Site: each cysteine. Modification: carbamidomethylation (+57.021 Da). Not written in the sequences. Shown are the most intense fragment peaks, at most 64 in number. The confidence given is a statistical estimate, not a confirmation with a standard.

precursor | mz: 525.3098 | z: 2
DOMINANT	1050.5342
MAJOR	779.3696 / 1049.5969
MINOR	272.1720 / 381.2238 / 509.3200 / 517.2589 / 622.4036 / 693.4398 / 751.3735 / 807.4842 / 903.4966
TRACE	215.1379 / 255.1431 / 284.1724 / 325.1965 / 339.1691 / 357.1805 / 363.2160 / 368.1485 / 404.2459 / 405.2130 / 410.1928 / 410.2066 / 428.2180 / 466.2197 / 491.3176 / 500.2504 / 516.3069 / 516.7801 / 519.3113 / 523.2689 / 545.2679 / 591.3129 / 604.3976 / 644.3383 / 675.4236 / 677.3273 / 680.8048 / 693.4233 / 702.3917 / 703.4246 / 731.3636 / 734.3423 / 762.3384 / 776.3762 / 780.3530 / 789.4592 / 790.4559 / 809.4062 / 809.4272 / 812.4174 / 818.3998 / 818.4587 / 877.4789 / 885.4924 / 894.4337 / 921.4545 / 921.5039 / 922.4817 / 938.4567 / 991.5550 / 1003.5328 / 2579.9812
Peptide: ELNALKPHK (99%)
PTMs: none
Molecular formula: C47H80N14O13
Monoisotopic mass: 1048.6029 Da
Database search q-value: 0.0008
Observed mass: 1048.605 Da
Peak labels: 215.1379 [a(2)], 284.1724 [y(2)], 339.1691 [b(3)-H2O], 357.1805 [b(3)], 363.2160 [y(3)-H2O], 381.2238 [y(3)], 404.2459 [y(7)++], 410.2066 [b(4)-H2O], 428.2180 [b(4)], 509.3200 [y(4)], 516.3069 [precursor-H2O++], 622.4036 [y(5)], 693.4398 [y(6)], 790.4559 [y(7)-NH3], 807.4842 [y(7)], 885.4924 [b(8)-H2O], 903.4966 [b(8)]

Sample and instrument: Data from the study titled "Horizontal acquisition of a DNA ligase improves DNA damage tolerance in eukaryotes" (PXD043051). Species: Adineta vaga. Experimental condition: material: whole animal soluble protein extract. The protease used was trypsin. Measurements were performed with timsTOF Pro as the instrument.